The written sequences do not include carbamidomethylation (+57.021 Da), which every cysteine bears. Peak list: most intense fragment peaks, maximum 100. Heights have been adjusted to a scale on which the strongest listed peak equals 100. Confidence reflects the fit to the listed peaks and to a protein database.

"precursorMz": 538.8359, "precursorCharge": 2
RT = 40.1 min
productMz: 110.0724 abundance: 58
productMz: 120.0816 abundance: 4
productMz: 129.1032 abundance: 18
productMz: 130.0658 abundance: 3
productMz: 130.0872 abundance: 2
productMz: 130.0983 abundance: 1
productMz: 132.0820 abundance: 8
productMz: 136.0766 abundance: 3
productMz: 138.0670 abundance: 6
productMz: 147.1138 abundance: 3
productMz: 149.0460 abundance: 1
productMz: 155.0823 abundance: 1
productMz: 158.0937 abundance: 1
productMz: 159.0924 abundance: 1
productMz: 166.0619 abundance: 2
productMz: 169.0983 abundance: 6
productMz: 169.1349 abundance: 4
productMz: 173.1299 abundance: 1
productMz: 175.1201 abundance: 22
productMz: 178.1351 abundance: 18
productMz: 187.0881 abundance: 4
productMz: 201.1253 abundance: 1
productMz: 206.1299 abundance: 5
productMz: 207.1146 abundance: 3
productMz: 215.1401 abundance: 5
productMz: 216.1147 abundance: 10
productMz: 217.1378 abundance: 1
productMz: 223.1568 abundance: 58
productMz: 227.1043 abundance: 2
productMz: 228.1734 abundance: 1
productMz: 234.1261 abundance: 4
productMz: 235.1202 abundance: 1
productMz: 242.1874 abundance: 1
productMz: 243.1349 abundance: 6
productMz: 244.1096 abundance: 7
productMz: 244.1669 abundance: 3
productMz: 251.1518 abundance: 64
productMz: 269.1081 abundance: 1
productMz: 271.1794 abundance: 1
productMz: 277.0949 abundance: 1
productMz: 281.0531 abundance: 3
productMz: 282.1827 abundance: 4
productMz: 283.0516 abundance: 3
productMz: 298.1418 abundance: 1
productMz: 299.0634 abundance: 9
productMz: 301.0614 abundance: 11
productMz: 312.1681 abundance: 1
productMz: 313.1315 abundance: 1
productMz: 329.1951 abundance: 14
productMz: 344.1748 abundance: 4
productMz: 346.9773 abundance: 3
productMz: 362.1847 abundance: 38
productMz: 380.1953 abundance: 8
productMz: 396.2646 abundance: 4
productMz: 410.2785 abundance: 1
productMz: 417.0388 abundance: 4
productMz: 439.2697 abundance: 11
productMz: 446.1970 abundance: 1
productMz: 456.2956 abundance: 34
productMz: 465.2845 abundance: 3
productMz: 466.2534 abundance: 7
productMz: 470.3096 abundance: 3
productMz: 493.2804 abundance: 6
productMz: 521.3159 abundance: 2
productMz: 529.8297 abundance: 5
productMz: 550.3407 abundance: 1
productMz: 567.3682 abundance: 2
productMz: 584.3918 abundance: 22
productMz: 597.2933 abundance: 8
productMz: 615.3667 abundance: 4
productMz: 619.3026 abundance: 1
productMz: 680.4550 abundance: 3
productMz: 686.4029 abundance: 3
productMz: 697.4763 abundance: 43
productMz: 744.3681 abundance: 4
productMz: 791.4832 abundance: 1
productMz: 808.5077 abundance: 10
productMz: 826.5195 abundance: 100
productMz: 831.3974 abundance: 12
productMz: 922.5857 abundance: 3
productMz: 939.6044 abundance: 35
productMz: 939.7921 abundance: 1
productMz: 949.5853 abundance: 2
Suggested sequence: HLEIKPAIR
Posterior probability: 0.99
Mods: none | Formula: C49H85N15O12 | Precursor error: +6.5 ppm | Observed mass: 1075.657 Da
Peak labels: immonium H (110.0724), y1-17 (158.0937), PA internal (169.0983), y1 (175.1201), LE-28 internal (215.1401), a2 (223.1568), IK internal (242.1874), LE internal (243.1349), b2 (251.1518), y2-17 (271.1794), PAI internal (282.1827), b3-18 (362.1847), b3 (380.1953), IKPA internal (410.2785), y4-17 (439.2697), y4 (456.2956), a4 (465.2845), y8^2 (470.3096), b4 (493.2804), p-18^2 (529.8297), y5-17 (567.3682), y5 (584.3918), y6-17 (680.4550), y6 (697.4763), y7-18 (808.5077), y7 (826.5195), y8-17 (922.5857), y8 (939.6044)

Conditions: The sample is from Homo sapiens. Fragmentation was carried out by HCD.